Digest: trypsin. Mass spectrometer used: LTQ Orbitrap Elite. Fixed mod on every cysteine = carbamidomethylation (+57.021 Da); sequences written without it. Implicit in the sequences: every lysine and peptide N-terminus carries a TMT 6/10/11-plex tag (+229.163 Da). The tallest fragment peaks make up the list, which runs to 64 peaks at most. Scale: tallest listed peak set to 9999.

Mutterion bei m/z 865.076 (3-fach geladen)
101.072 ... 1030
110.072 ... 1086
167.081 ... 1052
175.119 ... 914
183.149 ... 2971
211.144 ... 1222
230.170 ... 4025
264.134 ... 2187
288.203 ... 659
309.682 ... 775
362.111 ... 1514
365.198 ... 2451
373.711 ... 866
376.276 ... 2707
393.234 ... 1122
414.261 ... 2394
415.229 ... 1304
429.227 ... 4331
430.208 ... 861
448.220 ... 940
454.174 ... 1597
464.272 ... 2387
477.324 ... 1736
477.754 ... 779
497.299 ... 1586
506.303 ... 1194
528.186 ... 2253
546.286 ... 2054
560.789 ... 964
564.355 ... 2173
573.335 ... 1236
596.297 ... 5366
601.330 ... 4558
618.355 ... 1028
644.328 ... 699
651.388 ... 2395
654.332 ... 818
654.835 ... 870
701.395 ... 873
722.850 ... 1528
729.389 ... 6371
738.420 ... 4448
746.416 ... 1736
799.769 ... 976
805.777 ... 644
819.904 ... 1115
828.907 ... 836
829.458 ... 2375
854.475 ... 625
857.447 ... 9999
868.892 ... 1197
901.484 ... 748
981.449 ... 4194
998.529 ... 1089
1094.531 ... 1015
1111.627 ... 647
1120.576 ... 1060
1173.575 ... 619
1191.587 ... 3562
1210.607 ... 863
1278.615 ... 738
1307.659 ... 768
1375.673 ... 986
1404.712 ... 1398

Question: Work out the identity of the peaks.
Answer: y1 +K = 376.28, y2 +T = 477.32, y3 +S = 564.36, y4 +S = 651.39, y5 +S = 738.42, y6 +Y[Phospho] = 981.45, y7 +I = 1094.53, y8 +P = 1191.59, y8^2 = 596.30, y9 +S = 1278.62, y10 +P = 1375.67, y13^2 +PPS[Phospho] = 868.89, b1 +Y = 393.23, b2 +A = 464.27, b3 +H = 601.33, b4 +Q = 729.39, b4^2 = 365.20, b5 +Q = 857.45, b5^2 = 429.23, b6^2 +P = 477.75, y8-18 = 1173.58, y11-98^2 = 722.85, y13-98^2 = 819.90, b8-98 = 1120.58, b8-98^2 = 560.79, a3 = 573.34, a4 = 701.40, internal PI-28 = 183.15, internal PI = 211.14, internal PPS[Phospho] = 362.11, internal PIY[Phospho] = 454.17, Q immonium = 101.07, H immonium = 110.07, cleaved tag = 230.17

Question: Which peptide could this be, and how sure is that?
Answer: YAHQQPPS[Phospho]PSPIY[Phospho]SSSTK (confident, 99%)

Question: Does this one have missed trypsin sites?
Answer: Count: 0.

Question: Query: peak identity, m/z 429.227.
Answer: Peak m/z 429.227 -> b5^2: the first 5 residues (YAHQQ), charge 2+.

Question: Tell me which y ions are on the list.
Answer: y1, y2, y3, y4, y5, y6, y7, y8, y9, y10 and y13.

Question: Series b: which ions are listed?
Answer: b1, b2, b3, b4, b5 and b6.